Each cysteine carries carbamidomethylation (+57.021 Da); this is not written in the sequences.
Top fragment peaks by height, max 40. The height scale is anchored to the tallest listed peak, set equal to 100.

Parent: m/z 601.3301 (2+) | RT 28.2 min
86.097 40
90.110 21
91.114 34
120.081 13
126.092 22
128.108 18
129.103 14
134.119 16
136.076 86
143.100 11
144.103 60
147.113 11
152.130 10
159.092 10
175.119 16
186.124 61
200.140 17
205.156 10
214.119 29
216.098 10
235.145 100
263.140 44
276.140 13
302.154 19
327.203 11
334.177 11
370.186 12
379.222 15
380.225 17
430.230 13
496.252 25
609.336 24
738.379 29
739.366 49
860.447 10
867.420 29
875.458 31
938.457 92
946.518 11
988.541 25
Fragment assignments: y1 = 147.113, y9 = 875.458, y10 = 988.541, b2 = 214.119, b3 = 327.203, y1-18 = 129.103, a2 = 186.124, imm L/I = 86.097
Sequence: NVISALQSGANK (confidence 90%)
Formula: C50H88N16O18
Monoisotopic mass: 1200.6463 Da
Precursor mass error: -0.5 ppm
Bonds covered: 3 of 11
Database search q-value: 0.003
Order taken from the database: N1-V2, S4-N11

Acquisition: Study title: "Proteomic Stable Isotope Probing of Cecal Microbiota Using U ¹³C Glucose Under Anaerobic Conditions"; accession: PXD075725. Conditions of this sample: organism: mouse cecal microbiota; treatment: 100% U-13C glucose labelling; medium: deoxygenated M9 medium with 0.3 g/L sodium thioglycolate; setting: anaerobic incubation. Enzyme used for proteolysis: trypsin. Measured on Orbitrap Fusion Lumos (HCD).